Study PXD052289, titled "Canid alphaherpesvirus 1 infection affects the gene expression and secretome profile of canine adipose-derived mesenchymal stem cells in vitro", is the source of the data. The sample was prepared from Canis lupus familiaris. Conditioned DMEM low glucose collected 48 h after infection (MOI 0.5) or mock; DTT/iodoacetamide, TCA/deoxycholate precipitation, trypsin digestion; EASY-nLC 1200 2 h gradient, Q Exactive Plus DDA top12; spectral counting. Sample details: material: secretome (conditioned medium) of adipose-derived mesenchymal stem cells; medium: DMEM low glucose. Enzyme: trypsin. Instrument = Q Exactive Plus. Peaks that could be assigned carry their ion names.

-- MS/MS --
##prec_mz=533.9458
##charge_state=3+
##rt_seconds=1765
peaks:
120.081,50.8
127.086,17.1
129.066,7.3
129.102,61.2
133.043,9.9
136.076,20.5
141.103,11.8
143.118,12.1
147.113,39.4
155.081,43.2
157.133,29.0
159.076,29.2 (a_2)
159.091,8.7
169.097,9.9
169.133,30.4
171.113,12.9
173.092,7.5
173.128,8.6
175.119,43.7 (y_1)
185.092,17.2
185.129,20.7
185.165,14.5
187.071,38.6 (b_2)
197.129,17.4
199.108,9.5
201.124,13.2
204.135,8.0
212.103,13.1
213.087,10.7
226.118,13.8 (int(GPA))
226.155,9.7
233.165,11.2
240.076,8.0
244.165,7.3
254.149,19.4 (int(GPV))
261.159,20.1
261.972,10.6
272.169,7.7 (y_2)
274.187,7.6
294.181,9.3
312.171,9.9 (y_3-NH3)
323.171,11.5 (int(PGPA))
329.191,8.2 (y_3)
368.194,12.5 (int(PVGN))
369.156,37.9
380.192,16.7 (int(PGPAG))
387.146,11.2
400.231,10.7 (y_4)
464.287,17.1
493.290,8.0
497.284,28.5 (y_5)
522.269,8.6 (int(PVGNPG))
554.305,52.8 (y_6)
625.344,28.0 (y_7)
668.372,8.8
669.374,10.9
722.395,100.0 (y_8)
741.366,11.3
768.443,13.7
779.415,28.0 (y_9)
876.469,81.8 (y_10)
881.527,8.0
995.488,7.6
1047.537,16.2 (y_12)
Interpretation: GEIGPVGNPGPAGPAGPR
Confidence: very strong, 99%
Monoisotopic mass: 1598.8165 Da | Precursor error: -0.6 ppm | Share of listed intensity explained: 44% | From protein: Collagen alpha-2(I) chain (COL1A2, O46392) | Position in protein: 265-282 | Observed mass: 1598.816 Da